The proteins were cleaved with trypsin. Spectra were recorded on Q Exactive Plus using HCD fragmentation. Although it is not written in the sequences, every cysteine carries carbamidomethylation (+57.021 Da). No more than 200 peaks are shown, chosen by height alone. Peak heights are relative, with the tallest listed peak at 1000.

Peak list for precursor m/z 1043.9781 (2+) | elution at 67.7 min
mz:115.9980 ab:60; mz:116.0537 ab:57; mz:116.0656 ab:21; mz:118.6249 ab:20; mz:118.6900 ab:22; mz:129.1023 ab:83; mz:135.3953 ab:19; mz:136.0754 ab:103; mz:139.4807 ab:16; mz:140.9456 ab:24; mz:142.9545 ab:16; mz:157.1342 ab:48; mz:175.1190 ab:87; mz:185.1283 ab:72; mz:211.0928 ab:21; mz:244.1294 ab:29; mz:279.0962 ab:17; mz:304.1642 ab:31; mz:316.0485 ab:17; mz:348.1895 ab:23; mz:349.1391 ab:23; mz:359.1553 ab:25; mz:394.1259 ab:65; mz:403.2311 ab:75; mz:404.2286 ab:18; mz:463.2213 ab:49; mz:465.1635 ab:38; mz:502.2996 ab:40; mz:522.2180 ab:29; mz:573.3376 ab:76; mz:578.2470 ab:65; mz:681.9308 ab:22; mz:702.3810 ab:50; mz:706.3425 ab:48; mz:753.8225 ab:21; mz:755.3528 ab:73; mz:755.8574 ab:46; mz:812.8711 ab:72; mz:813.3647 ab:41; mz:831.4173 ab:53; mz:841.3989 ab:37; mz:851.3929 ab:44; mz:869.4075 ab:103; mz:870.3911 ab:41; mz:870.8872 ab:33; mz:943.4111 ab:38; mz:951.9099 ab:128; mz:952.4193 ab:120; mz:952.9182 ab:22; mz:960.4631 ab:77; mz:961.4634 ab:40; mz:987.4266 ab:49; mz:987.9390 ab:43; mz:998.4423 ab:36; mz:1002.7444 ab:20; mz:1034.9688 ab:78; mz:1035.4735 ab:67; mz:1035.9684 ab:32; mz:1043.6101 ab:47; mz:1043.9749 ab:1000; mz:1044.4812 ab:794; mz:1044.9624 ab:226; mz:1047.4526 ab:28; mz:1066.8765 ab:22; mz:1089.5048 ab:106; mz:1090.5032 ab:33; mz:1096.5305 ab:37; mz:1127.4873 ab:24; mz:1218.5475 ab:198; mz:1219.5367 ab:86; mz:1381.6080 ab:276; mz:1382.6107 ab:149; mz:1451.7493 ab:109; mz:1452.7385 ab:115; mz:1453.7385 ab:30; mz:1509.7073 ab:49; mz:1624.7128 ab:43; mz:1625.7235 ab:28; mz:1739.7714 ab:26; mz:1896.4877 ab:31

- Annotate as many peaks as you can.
  175.1190 y1 | 304.1642 y2 | 403.2311 y3 | 502.2996 y4 | 573.3376 y5 | 702.3810 y6 | 831.4173 y7 | 960.4631 y8 | 1089.5048 y9 | 1218.5475 y10 | 1381.6080 y11 | 1509.7073 y12 | 755.3528 y12^2 | 1624.7128 y13 | 812.8711 y13^2 | 1739.7714 y14 | 870.3911 y14^2 | 951.9099 y15^2 | 987.4266 y16^2 | 185.1283 b2 | 348.1895 b3 | 463.2213 b4 | 578.2470 b5 | 706.3425 b6 | 869.4075 b7 | 998.4423 b8 | 1127.4873 b9 | 943.4111 y15-NH3^2 | 851.3929 b7-H2O | 157.1342 a2 | 1034.9688 parent-H2O^2 | 1043.9749 parent^2 | 244.1294 internal DK | 279.0962 internal YD | 359.1553 internal DDK | 394.1259 internal YDD | 465.1635 internal AYDD | 522.2180 internal YDDK | 136.0754 imm Y | 755.8574 y12^2 isotope | 870.8872 y14^2 isotope | 952.4193 y15^2 isotope | 952.9182 y15^2 2nd isotope | 961.4634 y8 isotope | 1035.4735 parent-H2O^2 isotope | 1035.9684 parent-H2O^2 2nd isotope | 1044.4812 parent^2 isotope | 1090.5032 y9 isotope | 1382.6107 y11 isotope | 1625.7235 y13 isotope

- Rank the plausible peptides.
  1. LAYDDKYEEEEEAVVER | 99%

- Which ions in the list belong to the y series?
  y1, y2, y3, y4, y5, y6, y7, y8, y9, y10, y11, y12, y13, y14, y15 and y16.

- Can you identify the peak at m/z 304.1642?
  m/z 304.1642 is y2: the last 2 residues (ER), charge 1+.